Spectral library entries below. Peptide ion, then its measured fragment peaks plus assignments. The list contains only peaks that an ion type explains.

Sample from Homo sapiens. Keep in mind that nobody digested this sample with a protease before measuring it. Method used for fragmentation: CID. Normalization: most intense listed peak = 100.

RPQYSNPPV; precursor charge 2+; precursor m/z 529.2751
mz[195.113]=1 int. PP
mz[215.139]=10 y2
mz[254.161]=3 b2
mz[312.192]=66 y3
mz[364.677]=1 b6-H2O^2+
mz[373.683]=2 b6^2+
mz[382.219]=1 b3
mz[422.209]=9 b7^2+
mz[426.234]=2 y4
mz[462.221]=2 b8-NH3^2+
mz[470.735]=8 b8^2+
mz[545.286]=1 b4
mz[632.314]=3 b5
mz[676.330]=1 y6
mz[728.347]=1 b6-H2O
mz[729.331]=9 b6-NH3
mz[746.359]=100 b6
mz[804.389]=3 y7
mz[843.409]=4 b7
Probability: 99%

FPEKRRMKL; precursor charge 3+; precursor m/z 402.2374
mz[120.081]=8 F immonium
mz[132.102]=2 y1
mz[245.128]=3 b2
mz[353.216]=20 y8^3+
mz[374.172]=5 b3
mz[416.271]=26 y6^2+
mz[480.792]=15 y7^2+
mz[520.313]=1 y8-H2O^2+
mz[520.808]=4 y8-NH3^2+
mz[529.319]=100 y8^2+
mz[537.306]=10 b8^2+
Probability: 95%

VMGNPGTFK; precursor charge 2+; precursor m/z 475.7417
mz[203.121]=18 a2
mz[231.116]=14 b2
mz[288.137]=1 b3
mz[294.181]=1 y2
mz[426.208]=3 y8^2+
mz[549.304]=13 y5
mz[663.346]=3 y6
mz[702.361]=1 y7-H2O
mz[720.368]=100 y7
mz[851.409]=8 y8
Probability: 99%

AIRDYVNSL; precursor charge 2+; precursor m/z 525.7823
mz[201.123]=7 y2-H2O
mz[219.133]=24 y2
mz[315.166]=22 y3-H2O
mz[316.150]=10 y3-NH3
mz[333.177]=19 y3
mz[451.231]=28 b8-H2O^2+
mz[451.722]=32 b8-NH3^2+
mz[460.235]=46 b8^2+
mz[619.320]=19 b5
mz[710.338]=7 y6
mz[718.388]=100 b6
mz[832.431]=50 b7
mz[901.450]=7 b8-H2O
mz[919.463]=11 b8
Probability: 99%

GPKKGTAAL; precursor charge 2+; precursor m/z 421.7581
mz[155.081]=15 b2
mz[203.138]=18 y2
mz[265.165]=14 b3-H2O
mz[283.176]=27 b3
mz[311.687]=13 b7-H2O^2+
mz[320.691]=24 b7^2+
mz[347.206]=51 b8-H2O^2+
mz[356.211]=100 b8^2+
mz[393.246]=13 y8^2+
mz[640.378]=32 b7
mz[711.414]=32 b8
Probability: 99%